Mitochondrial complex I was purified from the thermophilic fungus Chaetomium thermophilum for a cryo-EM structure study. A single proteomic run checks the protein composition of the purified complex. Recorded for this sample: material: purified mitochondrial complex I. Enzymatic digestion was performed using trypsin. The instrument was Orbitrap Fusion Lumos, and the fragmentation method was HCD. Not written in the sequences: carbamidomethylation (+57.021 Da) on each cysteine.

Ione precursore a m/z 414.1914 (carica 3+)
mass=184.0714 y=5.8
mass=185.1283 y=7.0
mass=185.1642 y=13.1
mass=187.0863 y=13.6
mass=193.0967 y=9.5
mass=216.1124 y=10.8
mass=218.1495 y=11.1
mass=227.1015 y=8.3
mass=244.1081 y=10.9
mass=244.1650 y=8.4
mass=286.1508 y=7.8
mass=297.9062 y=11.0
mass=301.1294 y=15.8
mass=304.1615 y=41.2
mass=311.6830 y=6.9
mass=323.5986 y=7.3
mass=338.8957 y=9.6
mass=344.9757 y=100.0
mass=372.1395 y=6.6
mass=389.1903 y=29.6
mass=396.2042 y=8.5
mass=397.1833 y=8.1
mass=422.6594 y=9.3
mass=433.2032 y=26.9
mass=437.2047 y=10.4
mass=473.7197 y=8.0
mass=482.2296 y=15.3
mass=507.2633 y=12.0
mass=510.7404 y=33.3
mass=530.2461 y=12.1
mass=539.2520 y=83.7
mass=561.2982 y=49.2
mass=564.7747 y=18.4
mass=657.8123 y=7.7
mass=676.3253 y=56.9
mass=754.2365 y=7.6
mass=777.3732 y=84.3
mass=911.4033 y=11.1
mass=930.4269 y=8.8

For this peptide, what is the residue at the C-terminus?
Arginine [R].

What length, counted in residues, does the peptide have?
A total of 10 residues.

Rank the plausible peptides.
YGGWTDKEER (very high)

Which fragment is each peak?
193.10 -> a2, 216.11 -> int GW-CO, 244.11 -> int GW, 286.15 -> y2-H2O, 301.13 -> int GGW, 304.16 -> y2, 389.19 -> y6++, 433.20 -> y3, 473.72 -> y7-NH3++, 482.23 -> y7++, 510.74 -> y8++, 530.25 -> y9-H2O++, 539.25 -> y9++, 561.30 -> y4, 676.33 -> y5, 777.37 -> y6